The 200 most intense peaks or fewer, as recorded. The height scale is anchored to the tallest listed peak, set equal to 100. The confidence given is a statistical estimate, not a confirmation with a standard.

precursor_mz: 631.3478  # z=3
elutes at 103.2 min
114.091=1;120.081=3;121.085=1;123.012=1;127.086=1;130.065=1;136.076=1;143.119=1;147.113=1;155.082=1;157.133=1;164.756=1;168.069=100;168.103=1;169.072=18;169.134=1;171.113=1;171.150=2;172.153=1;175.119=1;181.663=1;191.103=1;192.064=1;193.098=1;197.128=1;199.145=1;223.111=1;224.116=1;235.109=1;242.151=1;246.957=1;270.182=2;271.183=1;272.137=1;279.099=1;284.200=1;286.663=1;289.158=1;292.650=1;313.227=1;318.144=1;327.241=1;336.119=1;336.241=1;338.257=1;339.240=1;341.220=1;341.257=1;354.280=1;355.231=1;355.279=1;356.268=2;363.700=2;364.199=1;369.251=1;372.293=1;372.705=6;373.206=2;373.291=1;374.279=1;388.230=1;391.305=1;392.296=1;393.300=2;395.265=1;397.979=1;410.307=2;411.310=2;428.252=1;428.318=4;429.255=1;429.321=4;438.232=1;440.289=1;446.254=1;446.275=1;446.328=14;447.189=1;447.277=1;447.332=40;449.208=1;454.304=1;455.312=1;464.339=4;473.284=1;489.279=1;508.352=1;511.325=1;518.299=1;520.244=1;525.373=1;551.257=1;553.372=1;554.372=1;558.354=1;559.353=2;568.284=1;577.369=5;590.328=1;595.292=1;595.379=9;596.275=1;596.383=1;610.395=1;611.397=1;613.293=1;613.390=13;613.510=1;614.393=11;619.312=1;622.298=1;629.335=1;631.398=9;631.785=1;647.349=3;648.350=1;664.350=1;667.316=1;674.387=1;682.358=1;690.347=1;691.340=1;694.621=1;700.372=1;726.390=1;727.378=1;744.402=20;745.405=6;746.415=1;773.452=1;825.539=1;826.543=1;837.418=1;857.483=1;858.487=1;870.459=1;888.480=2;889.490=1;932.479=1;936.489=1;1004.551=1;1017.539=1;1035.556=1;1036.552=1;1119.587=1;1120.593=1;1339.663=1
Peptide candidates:
- VVAVALGYDFLPGTTVNR (90%)
Modifications: none
Calculated mass: 1891.0203 Da
Error: +0.6 ppm
Share of listed intensity explained: 20%
Bonds covered: 15 of 17
Protein match: Probable beta-ketoacyl CoA thiolase FadA3 (fadA3, O53422)
Organism: Mycobacterium tuberculosis
Observed mass: 1891.022 Da
Peaks accounted for:
- 175.12: y1
- 388.23: y3
- 489.28: y4
- 590.33: y5
- 647.35: y6
- 744.40: y7
- 372.71: y7 2+
- 857.48: y8
- 1004.55: y9
- 1119.59: y10
- 1339.66: y12
- 199.15: b2
- 270.18: b3
- 369.25: b4
- 440.29: b5
- 553.37: b6
- 610.40: b7
- 773.45: b8
- 888.48: b9
- 1035.56: b10
- 272.14: y2-NH3
- 286.66: y5-H2O 2+
- 629.34: y6-H2O
- 726.39: y7-H2O
- 727.38: y7-NH3
- 363.70: y7-H2O 2+
- 1017.54: b10-H2O
- 171.15: a2
- 341.26: a4
- 120.08: imm F
- 136.08: imm Y
- 121.09: imm F isotope
- 172.15: a2 isotope
- 271.18: b3 isotope
- 364.20: y7-H2O 2+ isotope
- 373.21: y7 2+ isotope
- 554.37: b6 isotope
- 611.40: b7 isotope
- 648.35: y6 isotope
- 745.41: y7 isotope
- 746.42: y7 2nd isotope
- 858.49: y8 isotope
- 889.49: b9 isotope
- 1036.55: b10 isotope
- 1120.59: y10 isotope

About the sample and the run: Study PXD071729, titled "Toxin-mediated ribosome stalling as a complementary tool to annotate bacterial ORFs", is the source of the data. The specimen is from Mycobacterium tuberculosis H37Rv. Proteolysis was carried out with trypsin. The instrument used was Orbitrap Eclipse.